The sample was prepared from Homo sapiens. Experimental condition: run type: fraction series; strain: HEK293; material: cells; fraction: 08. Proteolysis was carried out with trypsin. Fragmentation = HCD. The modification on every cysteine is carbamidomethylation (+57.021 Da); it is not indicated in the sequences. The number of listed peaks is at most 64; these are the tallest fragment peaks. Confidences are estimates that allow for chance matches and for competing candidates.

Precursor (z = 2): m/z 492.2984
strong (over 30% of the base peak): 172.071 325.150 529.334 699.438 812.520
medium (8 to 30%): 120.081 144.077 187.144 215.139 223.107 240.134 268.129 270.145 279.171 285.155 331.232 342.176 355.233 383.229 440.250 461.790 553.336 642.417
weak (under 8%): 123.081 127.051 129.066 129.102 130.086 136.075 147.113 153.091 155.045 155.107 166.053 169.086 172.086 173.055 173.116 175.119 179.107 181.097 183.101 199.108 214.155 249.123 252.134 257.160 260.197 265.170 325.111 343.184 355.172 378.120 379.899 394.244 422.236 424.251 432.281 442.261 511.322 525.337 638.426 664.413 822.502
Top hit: [Carbamyl]-QLGLPTALK - 99%
Mods: carbamylation on the N-terminus | Chemical formula: C44H78N12O13 | Calculated monoisotopic mass: 982.5811 Da | Backbone bonds with an ion: 8 of 8 | Measured neutral mass: 982.582 Da | Stretches of unproven order: none
Peaks accounted for: 147.113 = y1; 260.197 = y2; 331.232 = y3; 432.281 = y4; 529.334 = y5; 265.170 = y5^2; 642.417 = y6; 699.438 = y7; 812.520 = y8; 172.071 = b1; 285.155 = b2; 342.176 = b3; 129.102 = y1-18; 130.086 = y1-17; 511.322 = y5-18; 268.129 = b2-17; 325.150 = b3-17; 144.077 = a1; 257.160 = a2; 181.097 = PT-18 internal; 199.108 = PT internal; 252.134 = PTA-18 internal; 270.145 = PTA internal; 383.229 = LPTA internal